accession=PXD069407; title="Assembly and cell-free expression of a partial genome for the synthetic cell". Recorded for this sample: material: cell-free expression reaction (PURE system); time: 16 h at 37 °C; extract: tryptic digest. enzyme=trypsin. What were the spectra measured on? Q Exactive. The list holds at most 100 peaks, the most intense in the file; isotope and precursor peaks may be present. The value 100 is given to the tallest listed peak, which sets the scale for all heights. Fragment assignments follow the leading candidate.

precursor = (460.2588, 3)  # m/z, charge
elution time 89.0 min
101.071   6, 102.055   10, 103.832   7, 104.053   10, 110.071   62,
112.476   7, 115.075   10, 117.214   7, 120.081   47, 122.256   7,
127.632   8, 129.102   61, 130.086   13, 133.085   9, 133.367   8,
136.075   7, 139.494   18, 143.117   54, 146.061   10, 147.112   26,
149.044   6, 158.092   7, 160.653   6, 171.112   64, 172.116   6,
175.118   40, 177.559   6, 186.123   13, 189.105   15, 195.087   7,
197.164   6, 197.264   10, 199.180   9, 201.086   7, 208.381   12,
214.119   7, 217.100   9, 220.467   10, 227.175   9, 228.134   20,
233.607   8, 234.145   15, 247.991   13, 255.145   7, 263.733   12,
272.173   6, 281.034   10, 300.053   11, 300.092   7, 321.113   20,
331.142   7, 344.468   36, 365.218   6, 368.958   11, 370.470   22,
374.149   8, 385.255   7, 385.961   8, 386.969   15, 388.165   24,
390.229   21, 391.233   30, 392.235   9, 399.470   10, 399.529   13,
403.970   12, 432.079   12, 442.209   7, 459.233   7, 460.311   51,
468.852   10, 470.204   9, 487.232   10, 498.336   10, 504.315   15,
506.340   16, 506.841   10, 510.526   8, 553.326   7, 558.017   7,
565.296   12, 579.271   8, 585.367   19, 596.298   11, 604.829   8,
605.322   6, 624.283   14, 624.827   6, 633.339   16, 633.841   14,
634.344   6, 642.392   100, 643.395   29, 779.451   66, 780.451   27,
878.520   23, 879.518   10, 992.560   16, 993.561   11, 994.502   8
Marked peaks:
- 110.071: imm H
- 143.117: a2
- 158.092: y1-17
- 171.112: b2
- 172.116: b2+i
- 175.118: y1
- 255.145: y2-17
- 272.173: y2
- 331.142: internal CIN
- 385.255: y3
- 388.165: internal GCIN
- 390.229: y7(2+)
- 498.336: y4
- 553.326: y10(2+)
- 585.367: y5
- 604.829: y11(2+)
- 624.827: y12-17(2+)
- 633.339: y12(2+)
- 633.841: y12(2+)+i
- 634.344: y12(2+)+2i
- 642.392: y6
- 643.395: y6+i
- 779.451: y7
- 780.451: y7+i
- 878.520: y8
- 879.518: y8+i
- 992.560: y9
- 993.561: y9+i
- 994.502: b10
Top candidate: LGCINVHGSLLPR
Certainty: 99%
Modifications: none
Chemical formula: C60H103N19O16S
Calculated mass: 1377.7551 Da
Matched intensity: 43%
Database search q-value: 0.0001
Protein match: Methionyl-tRNA formyltransferase (fmt, Q8X8F1)
Neutral mass: 1377.755 Da